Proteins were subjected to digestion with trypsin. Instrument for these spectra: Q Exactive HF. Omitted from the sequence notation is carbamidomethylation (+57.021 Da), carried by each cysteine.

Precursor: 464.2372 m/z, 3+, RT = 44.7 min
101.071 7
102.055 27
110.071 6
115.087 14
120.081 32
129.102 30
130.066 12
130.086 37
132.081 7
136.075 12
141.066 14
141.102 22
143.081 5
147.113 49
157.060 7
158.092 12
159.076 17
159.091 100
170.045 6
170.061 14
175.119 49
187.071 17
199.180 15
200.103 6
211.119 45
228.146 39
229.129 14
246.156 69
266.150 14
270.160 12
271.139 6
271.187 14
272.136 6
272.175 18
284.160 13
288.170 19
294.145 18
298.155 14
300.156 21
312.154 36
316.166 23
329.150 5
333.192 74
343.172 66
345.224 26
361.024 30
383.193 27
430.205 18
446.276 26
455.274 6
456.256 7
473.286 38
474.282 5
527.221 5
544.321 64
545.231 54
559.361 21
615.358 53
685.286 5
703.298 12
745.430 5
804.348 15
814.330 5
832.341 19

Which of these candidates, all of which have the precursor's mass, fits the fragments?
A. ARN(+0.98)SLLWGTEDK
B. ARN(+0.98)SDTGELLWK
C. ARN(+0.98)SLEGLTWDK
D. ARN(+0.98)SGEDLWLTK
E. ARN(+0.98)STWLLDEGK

The answer is B, ARN(+0.98)SDTGELLWK. Matched b and y ions per candidate: 4 for A, 11 for B, 4 for C, 4 for D and 4 for E.

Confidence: secure
Ion assignments:
y1 +K: 147.113
y2 +W: 333.192
y3 +L: 446.276
y4 +L: 559.361
y6 +GE: 745.430
b2 +AR: 228.146
b3 +N(+0.98): 343.172
b4 +S: 430.205
b5 +D: 545.231
b7 +TG: 703.298
b8 +E: 832.341
y1-H2O: 129.102
y1-NH3: 130.086
y2-NH3: 316.166
b2-NH3: 211.119
b5-H2O: 527.221
b7-H2O: 685.286
b8-H2O: 814.330
a8: 804.348
internal TG-H2O: 141.066
internal TG: 159.076
internal GE: 187.071
internal RN(+0.98): 272.136
internal GEL: 300.156
imm E: 102.055
imm W: 159.091